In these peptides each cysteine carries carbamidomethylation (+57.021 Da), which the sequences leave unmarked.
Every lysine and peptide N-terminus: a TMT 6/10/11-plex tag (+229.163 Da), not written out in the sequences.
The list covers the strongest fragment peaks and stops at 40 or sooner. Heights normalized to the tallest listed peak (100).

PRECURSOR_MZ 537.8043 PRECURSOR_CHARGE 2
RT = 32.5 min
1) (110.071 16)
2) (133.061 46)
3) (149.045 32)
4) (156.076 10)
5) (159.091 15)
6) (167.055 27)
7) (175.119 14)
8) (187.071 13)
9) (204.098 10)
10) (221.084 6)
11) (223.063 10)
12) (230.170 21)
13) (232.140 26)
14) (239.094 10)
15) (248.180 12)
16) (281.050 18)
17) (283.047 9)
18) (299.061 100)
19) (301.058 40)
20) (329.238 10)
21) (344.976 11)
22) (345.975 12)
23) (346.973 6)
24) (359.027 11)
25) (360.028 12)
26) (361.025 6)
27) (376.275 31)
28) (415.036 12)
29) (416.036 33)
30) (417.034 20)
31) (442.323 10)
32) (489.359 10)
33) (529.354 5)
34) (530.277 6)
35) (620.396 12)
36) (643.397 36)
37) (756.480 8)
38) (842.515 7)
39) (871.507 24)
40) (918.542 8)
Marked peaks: 133.061 y1+, 187.071 y2-NH3+, 204.098 y2+, 230.170 whole tag, 329.238 b1+, 442.323 b2+, 529.354 b3+, 643.397 b5+, 756.480 b6+, 871.507 b7+
Suggested sequence: VLSGGLDAN - secure, 99%
Molecular formula: C43[13C]4H80N11[15N]O16; Calculated monoisotopic mass: 1073.5920 Da; Mass error: +1.9 ppm; Matched intensity: 25%; Backbone bonds with an ion: 7 of 8; Protein match: Transcription termination factor Rho (rho, A0A6P1ZIF2); Species: Oceanidesulfovibrio marinus

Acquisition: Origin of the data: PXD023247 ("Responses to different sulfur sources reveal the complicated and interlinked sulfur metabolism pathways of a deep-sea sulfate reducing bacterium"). The sample was sourced from Oceanidesulfovibrio marinus. Recorded for this sample: run type: fraction series; strain: CS1; material: cells. The proteins underwent trypsin digestion. The spectra come from Q Exactive Plus, and fragmentation was by HCD.